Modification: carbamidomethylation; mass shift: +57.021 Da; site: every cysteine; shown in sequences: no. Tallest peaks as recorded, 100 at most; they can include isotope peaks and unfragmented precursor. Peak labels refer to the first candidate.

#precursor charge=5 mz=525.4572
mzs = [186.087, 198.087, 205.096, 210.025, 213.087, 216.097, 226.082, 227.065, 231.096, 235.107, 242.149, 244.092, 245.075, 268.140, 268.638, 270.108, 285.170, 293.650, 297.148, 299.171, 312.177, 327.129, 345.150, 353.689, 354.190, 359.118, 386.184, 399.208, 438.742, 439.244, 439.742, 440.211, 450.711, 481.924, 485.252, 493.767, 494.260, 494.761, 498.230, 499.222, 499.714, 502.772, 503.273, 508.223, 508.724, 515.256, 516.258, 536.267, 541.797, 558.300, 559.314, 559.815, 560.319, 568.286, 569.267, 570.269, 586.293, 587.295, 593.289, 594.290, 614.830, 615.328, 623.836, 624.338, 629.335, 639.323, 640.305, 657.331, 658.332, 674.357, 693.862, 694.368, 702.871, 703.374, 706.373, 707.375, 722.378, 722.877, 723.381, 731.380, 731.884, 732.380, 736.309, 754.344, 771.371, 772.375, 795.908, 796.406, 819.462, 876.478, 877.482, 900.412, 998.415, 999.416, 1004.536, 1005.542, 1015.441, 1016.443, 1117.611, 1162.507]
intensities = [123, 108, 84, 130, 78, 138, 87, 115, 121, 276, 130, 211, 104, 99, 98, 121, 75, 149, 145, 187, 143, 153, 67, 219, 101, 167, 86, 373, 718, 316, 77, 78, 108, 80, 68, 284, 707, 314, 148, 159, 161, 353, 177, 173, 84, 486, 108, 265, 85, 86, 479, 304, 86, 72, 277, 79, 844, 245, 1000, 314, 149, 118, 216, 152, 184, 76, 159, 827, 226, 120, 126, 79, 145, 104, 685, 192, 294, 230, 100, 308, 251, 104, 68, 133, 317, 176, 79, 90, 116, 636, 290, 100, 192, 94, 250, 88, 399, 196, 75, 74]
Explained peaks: 312.18 y2 +HR, 399.21 y3 +S, 536.27 y4 +H, 268.64 y4^2, 593.29 y5 +G, 297.15 y5^2, 706.37 y6 +L, 353.69 y6^2, 819.46 y7 +L, 876.48 y8 +G, 438.74 y8^2, 1004.54 y9 +Q, 502.77 y9^2, 1117.61 y10 +L, 559.31 y10^2, 623.84 y11^2 +E, 674.36 y12^2 +T, 702.87 y13^2 +G, 731.38 y14^2 +G, 285.17 b2 +QR, 515.26 b4 +TE, 586.29 b5 +A, 293.65 b5^2, 657.33 b6 +A, 771.37 b7 +N, 900.41 b8 +E, 450.71 b8^2, 1015.44 b9 +D, 508.22 b9^2, 1162.51 b10 +F, 493.77 y9-H2O^2, 494.26 y9-NH3^2, 614.83 y11-H2O^2, 693.86 y13-H2O^2, 722.38 y14-H2O^2, 795.91 y15-H2O^2, 796.41 y15-NH3^2, 268.14 b2-NH3, 498.23 b4-NH3, 568.29 b5-H2O, 569.27 b5-NH3, 639.32 b6-H2O, 640.31 b6-NH3, 754.34 b7-NH3, 998.42 b9-NH3, 499.22 b9-H2O^2, 499.71 b9-NH3^2, 558.30 a5, 629.34 a6, 186.09 internal AN, 198.09 internal GGT-H2O, 205.10 internal FG, 213.09 internal TE-H2O, 216.10 internal GGT, 226.08 internal NE-H2O, 227.07 internal ED-H2O, 231.10 internal TE, 242.15 internal LQ, 244.09 internal NE, 245.08 internal ED, 299.17 internal LQG, 359.12 internal NED, 354.19 y6^2 isotope, 439.24 y8^2 isotope, 439.74 y8^2 2nd isotope, 494.76 y9-NH3^2 isotope, 503.27 y9^2 isotope, 508.72 b9^2 isotope, 516.26 b4 isotope, 559.82 y10^2 isotope, 560.32 y10^2 2nd isotope, 570.27 b5-NH3 isotope, 587.30 b5 isotope, 594.29 y5 isotope, 615.33 y11-H2O^2 isotope, 624.34 y11^2 isotope, 658.33 b6 isotope, 694.37 y13-H2O^2 isotope, 703.37 y13^2 isotope, 707.38 y6 isotope, 722.88 y14-H2O^2 isotope, 723.38 y14-H2O^2 2nd isotope, 731.88 y14^2 isotope, 732.38 y14^2 2nd isotope, 772.38 b7 isotope, 877.48 y8 isotope, 999.42 b9-NH3 isotope, 1005.54 y9 isotope, 1016.44 b9 isotope
Suggested sequence: QRTEAANEDFGGTELQGLLGHSHR
Confidence: 0.99
Molecular formula: C109H171N37O39
Monoisotopic mass: 2622.2535 Da
Precursor mass error: -1.5 ppm
Explained intensity: 94%
Bond coverage: 20 of 23
Protein: Protein smoothened (smo, P91682)
Position in protein: 991-1014
Neutral mass: 2622.250 Da

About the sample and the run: The sample was taken from Drosophila melanogaster. Co-immunoprecipitation mass spectrometry was used to find endogenous interactors of the Drosophila adiponectin receptor (AdipoR). Myc-tagged AdipoR was pulled down with anti-Myc beads from larvae that express it ubiquitously. Wild-type larvae and larvae expressing an unrelated Myc-tagged seven-pass membrane protein (Smo-myc) served as negative controls, and co-expression with human adiponectin served as a positive control, each in triplicate. Digested with trypsin. The peptides were measured on Q Exactive.